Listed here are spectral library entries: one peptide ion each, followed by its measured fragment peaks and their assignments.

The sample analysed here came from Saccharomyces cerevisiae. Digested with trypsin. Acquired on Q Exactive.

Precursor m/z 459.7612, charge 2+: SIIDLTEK
69.0704 2
70.0657 16
72.0814 17
74.0606 4 Imm-T
84.0448 7 Imm-E-H2O
84.0813 16 Imm-K-NH3
86.0969 81 Imm-L/I
87.0555 5
88.0398 1 Imm-D
89.0600 3
89.0713 4
101.0713 4
102.0551 5 Imm-E
104.0530 7
110.0714 4
115.0867 2
120.0808 10
126.0548 1
128.1069 4
129.1022 23 y1-H2O+
130.0861 7 y1-NH3+
133.0858 3
136.0754 16
143.1176 12
147.1125 11 y1+
158.0923 1
158.9642 1
159.0913 3
159.1130 1
169.1332 7
171.1125 1
173.1282 100 a2+
175.1186 8
178.0533 1
183.0765 1
183.1121 6 b2-H2O+
183.1492 2
197.1281 3 int(LT-H2O)
199.1803 2
200.1023 3
200.1404 2
201.1230 18 b2+
215.1381 3 int(LT)
217.1364 5
227.1023 2
229.1178 6 int(ID)
231.0975 1 int(TE)
240.1341 2
242.1870 1
254.1490 1
258.1441 4 y2-H2O+
260.1963 3
272.1594 1
276.1538 5 y2+
288.2017 1
299.0596 1
301.0844 4
312.1561 2 int(DLT-H2O)
326.1697 3
330.1638 1 int(DLT)
341.7088 1
342.2065 3
355.1250 1
374.2098 6
377.2022 10 y3+
387.2686 3
413.2051 1
425.2368 3
435.2711 5
441.1970 2
443.2461 1 int(IDLT)
472.2753 1 y4-H2O+
477.1290 1
490.2870 12 y4+
502.3309 1
503.3307 1
504.2595 1
543.3112 2
548.3534 3
555.2758 1
572.2955 1
598.3272 1
605.2209 1
605.3110 15 y5+
637.4088 1
674.4202 6
683.4138 1
690.3458 1
700.3891 2 y6-H2O+
718.3967 33 y6+
747.4106 2
789.3398 1
805.4534 1
Assignment confidence: confident, 99%